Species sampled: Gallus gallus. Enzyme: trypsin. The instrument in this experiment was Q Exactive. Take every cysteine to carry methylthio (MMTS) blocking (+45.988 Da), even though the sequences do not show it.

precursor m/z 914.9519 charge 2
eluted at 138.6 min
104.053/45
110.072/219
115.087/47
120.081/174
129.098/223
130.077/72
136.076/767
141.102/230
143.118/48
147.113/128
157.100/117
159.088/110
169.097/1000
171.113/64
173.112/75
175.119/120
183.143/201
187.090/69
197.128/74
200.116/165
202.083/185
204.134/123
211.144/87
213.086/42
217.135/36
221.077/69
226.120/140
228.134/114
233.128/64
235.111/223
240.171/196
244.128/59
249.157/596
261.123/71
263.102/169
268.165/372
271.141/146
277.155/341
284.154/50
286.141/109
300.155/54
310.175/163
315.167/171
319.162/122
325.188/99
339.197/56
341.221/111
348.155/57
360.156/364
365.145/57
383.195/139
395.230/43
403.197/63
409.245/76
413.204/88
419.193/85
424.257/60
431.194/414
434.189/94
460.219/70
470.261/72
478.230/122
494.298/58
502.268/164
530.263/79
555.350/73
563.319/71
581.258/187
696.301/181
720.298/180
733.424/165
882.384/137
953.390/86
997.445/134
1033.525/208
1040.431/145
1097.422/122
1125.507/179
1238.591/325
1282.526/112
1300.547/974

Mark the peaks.
136.076 immonium Y; 249.157 a2; 277.155 b2; 1238.591 y10; 1125.507 y9; 315.167 SNI internal; 733.424 y6; 310.175 y2; 997.445 y8; 147.113 y1; 478.230 b4; 341.221 NIL internal; 325.188 PQV internal; 409.245 y3; 470.261 ILQD internal; 460.219 b4-H2O; 424.257 PQVV internal; 365.145 YSN internal

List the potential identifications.
LYSNILQDCPQVVYK
Reliability: 99%

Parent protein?
Phosphatidate cytidylyltransferase, mitochondrial (TAMM41, A0A8V1ADM0), residues 222 to 236.

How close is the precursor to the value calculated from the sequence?
Error in ppm: -0.4 (calculated m/z 914.9522).

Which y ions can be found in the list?
y1, y2, y3, y6, y8, y9 and y10.

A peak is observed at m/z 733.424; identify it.
m/z 733.424 is y6: the last 6 residues (PQVVYK), charge 1+.